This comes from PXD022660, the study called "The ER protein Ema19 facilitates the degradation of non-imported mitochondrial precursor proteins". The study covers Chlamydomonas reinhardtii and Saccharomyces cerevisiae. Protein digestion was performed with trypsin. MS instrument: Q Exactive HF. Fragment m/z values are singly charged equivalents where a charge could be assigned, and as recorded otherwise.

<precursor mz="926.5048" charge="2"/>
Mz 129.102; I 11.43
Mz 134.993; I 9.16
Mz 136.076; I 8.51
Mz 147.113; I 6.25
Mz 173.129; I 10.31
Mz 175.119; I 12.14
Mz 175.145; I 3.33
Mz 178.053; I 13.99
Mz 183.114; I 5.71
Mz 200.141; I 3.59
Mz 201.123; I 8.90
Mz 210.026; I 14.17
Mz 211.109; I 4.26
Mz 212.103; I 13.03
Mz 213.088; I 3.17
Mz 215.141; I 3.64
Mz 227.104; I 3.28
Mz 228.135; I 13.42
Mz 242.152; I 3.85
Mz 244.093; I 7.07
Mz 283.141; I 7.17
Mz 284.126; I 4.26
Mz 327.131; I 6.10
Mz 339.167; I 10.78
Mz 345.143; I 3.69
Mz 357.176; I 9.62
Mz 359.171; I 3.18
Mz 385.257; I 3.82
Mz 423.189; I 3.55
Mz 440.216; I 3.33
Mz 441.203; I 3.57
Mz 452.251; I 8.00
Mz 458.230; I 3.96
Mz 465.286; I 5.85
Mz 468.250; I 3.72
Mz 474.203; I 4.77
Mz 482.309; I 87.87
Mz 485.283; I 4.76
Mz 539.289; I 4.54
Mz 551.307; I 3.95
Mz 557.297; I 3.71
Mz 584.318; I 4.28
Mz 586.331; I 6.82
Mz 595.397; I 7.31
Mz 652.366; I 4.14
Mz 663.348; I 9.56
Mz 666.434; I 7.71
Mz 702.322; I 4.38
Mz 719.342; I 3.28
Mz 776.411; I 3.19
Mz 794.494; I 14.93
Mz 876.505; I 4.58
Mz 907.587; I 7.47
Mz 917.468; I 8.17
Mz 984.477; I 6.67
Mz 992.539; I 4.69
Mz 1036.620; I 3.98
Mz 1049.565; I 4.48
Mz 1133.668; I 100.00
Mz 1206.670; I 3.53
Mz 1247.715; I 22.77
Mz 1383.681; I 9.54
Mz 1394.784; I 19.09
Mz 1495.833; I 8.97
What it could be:
1. LNETFNPEIQALPPLR	secure
Modified residues: none; Chemical formula: C84H134N22O25; Theoretical neutral mass: 1850.9890 Da; Matched intensity: 66%; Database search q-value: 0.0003; Stretches of unproven order: L1-N2, P14-L15
What each peak is: 175.12 is y1, 385.26 is y3, 482.31 is y4, 595.40 is y5, 666.43 is y6, 794.49 is y7, 907.59 is y8, 1036.62 is y9, 1133.67 is y10, 1247.72 is y11, 1394.78 is y12, 1495.83 is y13, 228.14 is b2, 357.18 is b3, 458.23 is b4, 719.34 is b6, 465.29 is y4-NH3, 211.11 is b2-NH3, 339.17 is b3-H2O, 440.22 is b4-H2O, 441.20 is b4-NH3, 702.32 is b6-NH3, 200.14 is a2, 212.10 is internal-NP, 227.10 is internal-PE, 242.15 is internal-IQ, 244.09 is internal-NE, 327.13 is internal-NET-H2O, 345.14 is internal-NET, 359.17 is internal-FNP, 468.25 is internal-PEIQ, 652.37 is internal-PEIQAL